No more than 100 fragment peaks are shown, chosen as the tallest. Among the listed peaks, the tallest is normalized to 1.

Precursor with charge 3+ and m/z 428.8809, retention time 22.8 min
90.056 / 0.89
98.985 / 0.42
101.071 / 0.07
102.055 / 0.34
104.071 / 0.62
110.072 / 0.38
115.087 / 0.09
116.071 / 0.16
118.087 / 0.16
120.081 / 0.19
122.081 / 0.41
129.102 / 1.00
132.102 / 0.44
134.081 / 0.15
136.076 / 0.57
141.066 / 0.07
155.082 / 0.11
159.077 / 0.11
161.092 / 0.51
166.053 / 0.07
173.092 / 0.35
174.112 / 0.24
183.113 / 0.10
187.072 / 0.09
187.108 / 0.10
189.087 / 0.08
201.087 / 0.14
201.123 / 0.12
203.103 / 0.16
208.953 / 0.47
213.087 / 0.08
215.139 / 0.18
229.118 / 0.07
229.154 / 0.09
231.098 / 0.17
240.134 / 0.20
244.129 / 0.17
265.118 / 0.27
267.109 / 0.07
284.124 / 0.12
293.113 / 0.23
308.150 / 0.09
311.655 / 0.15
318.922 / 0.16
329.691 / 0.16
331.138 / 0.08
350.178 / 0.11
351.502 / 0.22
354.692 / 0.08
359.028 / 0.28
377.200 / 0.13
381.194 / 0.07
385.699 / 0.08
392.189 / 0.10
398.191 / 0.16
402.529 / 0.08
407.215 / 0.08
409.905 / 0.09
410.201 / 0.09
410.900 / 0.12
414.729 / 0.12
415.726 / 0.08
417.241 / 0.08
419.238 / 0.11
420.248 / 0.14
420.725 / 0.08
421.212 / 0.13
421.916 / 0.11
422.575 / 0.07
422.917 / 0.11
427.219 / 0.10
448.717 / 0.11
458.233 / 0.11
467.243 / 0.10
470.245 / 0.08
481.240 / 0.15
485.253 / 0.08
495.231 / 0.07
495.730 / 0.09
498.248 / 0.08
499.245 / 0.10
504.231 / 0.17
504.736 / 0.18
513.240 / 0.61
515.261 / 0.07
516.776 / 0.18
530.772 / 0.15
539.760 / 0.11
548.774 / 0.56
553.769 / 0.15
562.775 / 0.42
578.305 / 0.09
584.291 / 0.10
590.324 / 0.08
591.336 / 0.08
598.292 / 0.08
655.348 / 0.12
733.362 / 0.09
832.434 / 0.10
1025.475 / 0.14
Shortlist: {"YEKRM[Oxidation]ATEVAA": "confident"}
Modified residues: oxidation on M5; Chemical formula: C54H89N15O19S; Calculated mass: 1283.6180 Da; Bonds covered: 7 of 10; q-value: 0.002; Species: Homo sapiens
Fragment matches: 90.056 (y1) | 161.092 (y2) | 293.113 (b2) | 421.212 (b3) | 398.191 (b6²⁺) | 448.717 (b7²⁺) | 1025.475 (b8) | 513.240 (b8²⁺) | 562.775 (b9²⁺) | 598.292 (b10²⁺) | 832.434 (b7-CH4SO) | 504.231 (b8-H2O²⁺) | 553.769 (b9-H2O²⁺) | 265.118 (a2) | 102.055 (imm(E)) | 136.076 (imm(Y)) | 504.736 (b8-H2O²⁺ M+1)

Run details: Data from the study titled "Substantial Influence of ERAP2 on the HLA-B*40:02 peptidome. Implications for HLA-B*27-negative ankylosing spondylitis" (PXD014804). Material from Homo sapiens was analysed. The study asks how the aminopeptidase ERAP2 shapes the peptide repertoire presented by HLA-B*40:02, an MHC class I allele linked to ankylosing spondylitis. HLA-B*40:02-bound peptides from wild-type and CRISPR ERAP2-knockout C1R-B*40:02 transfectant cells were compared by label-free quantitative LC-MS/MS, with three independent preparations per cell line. Sample details: strain: HMy2.C1R transfected with HLA-B*40:02; material: B lymphoblastoid cells; extract: HLA class I-bound peptides (W6/32 immunoaffinity, acid elution). No digest: the peptides were measured without adding a protease. Note that the data were acquired on Q Exactive with HCD fragmentation.